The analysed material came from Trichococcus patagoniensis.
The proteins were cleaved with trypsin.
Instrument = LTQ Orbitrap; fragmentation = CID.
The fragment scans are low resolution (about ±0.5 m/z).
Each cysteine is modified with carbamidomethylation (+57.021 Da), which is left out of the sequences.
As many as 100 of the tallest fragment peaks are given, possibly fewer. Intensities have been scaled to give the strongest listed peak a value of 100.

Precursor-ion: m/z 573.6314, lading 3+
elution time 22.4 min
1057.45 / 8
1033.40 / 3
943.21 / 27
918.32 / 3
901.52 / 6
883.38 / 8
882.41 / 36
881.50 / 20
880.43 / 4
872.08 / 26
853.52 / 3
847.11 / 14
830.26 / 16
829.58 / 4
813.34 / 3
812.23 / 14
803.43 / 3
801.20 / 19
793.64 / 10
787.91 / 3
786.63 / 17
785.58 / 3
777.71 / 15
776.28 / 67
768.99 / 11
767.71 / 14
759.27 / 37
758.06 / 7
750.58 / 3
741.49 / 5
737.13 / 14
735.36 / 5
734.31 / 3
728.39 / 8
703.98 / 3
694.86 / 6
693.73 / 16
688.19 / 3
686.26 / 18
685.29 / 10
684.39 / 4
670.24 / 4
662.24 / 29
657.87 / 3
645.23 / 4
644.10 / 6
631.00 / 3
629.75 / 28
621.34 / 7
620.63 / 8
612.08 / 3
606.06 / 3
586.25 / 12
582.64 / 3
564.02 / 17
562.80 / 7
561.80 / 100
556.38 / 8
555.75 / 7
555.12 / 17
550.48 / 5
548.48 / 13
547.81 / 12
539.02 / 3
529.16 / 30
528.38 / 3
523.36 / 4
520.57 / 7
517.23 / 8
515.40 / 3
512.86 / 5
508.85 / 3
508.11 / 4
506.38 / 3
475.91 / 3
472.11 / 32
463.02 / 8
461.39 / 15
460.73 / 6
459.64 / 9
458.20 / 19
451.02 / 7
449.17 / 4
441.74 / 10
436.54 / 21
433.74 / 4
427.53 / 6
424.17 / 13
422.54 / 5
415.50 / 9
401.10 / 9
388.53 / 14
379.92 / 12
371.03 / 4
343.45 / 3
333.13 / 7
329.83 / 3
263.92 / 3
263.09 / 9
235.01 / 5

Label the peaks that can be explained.
333.13: y3 +SVK, 662.24: y7, 776.28: y8 +N, 388.53: y8²⁺, 847.11: y9 +A, 918.32: y10 +A, 459.64: y10²⁺, 1033.40: y11 +D, 517.23: y11²⁺, 582.64: y12²⁺ +M, 767.71: y15²⁺ +KEI, 555.12: b5, 686.26: b6 +M, 801.20: b7 +D, 401.10: b7²⁺, 872.08: b8 +A, 436.54: b8²⁺, 943.21: b9 +A, 472.11: b9²⁺, 1057.45: b10 +N, 529.16: b10²⁺, 586.25: b11²⁺ +N, 629.75: b12²⁺ +S, 693.73: b14²⁺ +GA, 737.13: b15²⁺ +S, 786.63: b16²⁺ +V, 644.10: y7-H2O, 620.63: b12-H2O²⁺, 728.39: b15-H2O²⁺, 777.71: b16-H2O²⁺, 424.17: y9²⁺ or b4-H2O

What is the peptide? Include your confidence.
LAKEIMDAANNSGASVK
Chance of being right: 99%

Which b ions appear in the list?
b5, b6, b7, b8, b9, b10, b11, b12, b14, b15 and b16.

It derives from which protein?
Small ribosomal subunit protein uS7 (rpsG, A0A2T5IPA7), residues 120 to 136.